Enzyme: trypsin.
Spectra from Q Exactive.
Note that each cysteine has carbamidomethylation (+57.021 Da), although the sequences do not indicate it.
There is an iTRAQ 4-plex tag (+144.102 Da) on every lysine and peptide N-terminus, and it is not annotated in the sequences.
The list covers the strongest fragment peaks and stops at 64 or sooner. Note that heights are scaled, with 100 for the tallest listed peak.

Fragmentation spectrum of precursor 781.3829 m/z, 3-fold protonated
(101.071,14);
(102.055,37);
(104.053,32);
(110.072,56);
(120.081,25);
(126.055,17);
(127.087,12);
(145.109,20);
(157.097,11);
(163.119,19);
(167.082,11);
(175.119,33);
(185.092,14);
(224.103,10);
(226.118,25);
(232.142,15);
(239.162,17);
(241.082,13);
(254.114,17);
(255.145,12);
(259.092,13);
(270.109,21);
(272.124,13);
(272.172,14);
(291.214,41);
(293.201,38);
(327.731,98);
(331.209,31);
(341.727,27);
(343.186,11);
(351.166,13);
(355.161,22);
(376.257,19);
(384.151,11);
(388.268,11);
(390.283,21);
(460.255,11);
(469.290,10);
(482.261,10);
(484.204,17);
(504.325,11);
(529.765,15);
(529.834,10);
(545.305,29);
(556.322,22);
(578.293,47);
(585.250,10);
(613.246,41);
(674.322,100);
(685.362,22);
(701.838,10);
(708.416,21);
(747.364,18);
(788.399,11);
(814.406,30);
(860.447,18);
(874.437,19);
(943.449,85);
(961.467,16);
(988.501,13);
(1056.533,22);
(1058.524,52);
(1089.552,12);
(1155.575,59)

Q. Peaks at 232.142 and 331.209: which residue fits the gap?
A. A difference of 99.067 is observed; it matches valine (V), residue mass 99.068.

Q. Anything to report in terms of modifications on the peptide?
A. Modifications to report: none.

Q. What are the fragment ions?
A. 101.07 immonium Q, 102.06 immonium E, 104.05 immonium M, 145.11 tag ion, 175.12 y1, 232.14 b1, 254.11 internal PSS-18, 272.12 internal PSS, 331.21 b2, 355.16 internal PQE, 482.26 internal PPSSL, 484.20 internal PQEE, 529.77 y10^2, 556.32 b4, 578.29 y11^2, 613.25 internal PQEEE, 674.32 y6, 685.36 b5, 814.41 b6, 874.44 y8, 943.45 b7, 961.47 y9, 1056.53 b8, 1058.52 y10, 1155.58 y11

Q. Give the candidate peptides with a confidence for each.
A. SVPQEEEIMPPSSLPSNNSR - 0.99